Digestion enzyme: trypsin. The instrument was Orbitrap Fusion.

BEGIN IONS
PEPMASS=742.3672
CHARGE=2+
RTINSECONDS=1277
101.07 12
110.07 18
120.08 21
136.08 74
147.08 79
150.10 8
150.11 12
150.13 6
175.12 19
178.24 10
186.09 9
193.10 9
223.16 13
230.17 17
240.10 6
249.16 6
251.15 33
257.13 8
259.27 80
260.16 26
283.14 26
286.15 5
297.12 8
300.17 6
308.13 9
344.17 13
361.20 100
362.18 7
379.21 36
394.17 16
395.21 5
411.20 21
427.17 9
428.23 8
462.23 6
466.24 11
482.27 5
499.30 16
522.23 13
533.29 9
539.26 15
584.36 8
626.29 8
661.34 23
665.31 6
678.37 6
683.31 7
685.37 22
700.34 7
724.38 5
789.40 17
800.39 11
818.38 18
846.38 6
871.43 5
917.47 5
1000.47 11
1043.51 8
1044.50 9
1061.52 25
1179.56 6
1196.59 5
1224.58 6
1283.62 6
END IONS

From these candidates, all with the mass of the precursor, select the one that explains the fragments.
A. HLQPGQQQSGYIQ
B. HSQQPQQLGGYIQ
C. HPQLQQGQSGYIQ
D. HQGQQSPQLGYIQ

A, namely HLQPGQQQSGYIQ. b and y ions matched to peaks: 11 for A, 4 for B, 7 for C and 4 for D.

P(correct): 99%
Fragment ions: 101.07 Imm-Q; 110.07 Imm-H; 136.08 Imm-Y; 147.08 y1; 186.09 internal-GQ; 223.16 a2; 251.15 b2; 257.13 internal-QQ; 260.16 y2; 283.14 internal-QPG; 308.13 internal-SGY; 361.20 b3-H2O; 362.18 b3-NH3; 379.21 b3; 395.21 b7^2+; 411.20 internal-QPGQ; 533.29 b5; 539.26 internal-PGQQQ; 626.29 internal-PGQQQS; 661.34 b6; 789.40 b7; 917.47 b8; 1043.51 b10-H2O; 1044.50 b10-NH3; 1061.52 b10; 1196.59 a11; 1224.58 b11